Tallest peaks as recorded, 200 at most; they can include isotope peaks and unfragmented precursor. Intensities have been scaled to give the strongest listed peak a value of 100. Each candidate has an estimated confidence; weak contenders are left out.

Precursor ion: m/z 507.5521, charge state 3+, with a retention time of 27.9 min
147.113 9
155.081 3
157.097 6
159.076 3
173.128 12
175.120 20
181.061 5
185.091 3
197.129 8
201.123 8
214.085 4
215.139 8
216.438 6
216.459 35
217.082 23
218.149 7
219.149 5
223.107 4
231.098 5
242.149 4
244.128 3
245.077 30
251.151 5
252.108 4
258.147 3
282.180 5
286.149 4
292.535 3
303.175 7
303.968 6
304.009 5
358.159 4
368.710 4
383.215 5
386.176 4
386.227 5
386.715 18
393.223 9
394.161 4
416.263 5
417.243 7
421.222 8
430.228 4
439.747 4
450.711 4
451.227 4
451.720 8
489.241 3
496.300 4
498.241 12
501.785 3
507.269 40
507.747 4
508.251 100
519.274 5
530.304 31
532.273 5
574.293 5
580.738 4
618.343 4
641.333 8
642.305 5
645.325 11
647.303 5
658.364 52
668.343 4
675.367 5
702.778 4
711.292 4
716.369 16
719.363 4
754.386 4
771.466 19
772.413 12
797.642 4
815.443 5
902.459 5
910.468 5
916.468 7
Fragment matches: 175.12 y1 | 219.15 a2 | 286.15 y2-H2O | 417.24 y3 | 498.24 b4 | 532.27 y4 | 580.74 y9^2 | 647.30 y5 | 702.78 y11-NH3^2 | 711.29 y11^2
Candidate: VFNHNDM(ox)DDLER
Certainty: probable
Modifications: oxidation on M7; Precursor mass error: -1.1 ppm; Explained intensity: 9%; Bond coverage: 7 of 11; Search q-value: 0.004; Observed mass: 1519.634 Da
Apparently also in the isolation window: DEIQNIQR (2+, m/z 508.26): 245.08 b2 | 358.16 b3 | 416.26 y3 | 530.30 y4 | 658.36 y5

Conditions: In terms of species, the sample is from Bos taurus. Peptides were generated by digestion with trypsin. Spectra were acquired by HCD fragmentation; the instrument was Q Exactive HF.